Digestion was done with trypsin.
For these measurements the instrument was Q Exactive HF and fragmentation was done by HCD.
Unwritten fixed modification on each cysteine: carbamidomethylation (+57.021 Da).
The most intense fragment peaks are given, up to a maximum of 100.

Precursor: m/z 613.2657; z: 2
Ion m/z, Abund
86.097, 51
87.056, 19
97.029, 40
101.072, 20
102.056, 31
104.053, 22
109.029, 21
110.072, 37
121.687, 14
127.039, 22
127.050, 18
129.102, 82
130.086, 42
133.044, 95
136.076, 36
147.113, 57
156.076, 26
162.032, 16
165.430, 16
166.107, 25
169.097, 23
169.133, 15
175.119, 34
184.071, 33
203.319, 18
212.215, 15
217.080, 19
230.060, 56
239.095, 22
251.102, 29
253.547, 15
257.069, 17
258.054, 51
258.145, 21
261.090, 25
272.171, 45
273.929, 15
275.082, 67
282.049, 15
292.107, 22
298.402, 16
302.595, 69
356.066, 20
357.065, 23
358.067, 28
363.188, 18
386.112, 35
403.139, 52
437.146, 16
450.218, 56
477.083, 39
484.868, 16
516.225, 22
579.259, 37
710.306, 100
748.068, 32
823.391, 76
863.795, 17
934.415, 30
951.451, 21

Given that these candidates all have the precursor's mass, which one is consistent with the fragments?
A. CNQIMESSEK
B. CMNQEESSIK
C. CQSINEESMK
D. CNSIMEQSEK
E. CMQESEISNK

CNQIMESSEK (A). Series b and y, matched ions: 10 for A, 1 for B, 1 for C, 4 for D and 1 for E.

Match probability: 99%
Matched peaks: Imm-L/I at 86.097 | Imm-N at 87.056 | Imm-Q at 101.072 | Imm-E at 102.056 | Imm-M at 104.053 | y1-H2O at 129.102 | y1-NH3 at 130.086 | a1 at 133.044 | y1 at 147.113 | b2-H2O at 257.069 | b2-NH3 at 258.054 | y2-H2O at 258.145 | int. ME at 261.090 | b2 at 275.082 | y3 at 363.188 | b3-NH3 at 386.112 | b3 at 403.139 | y4 at 450.218 | b4 at 516.225 | y5 at 579.259 | y6 at 710.306 | y7 at 823.391 | y8-NH3 at 934.415 | y8 at 951.451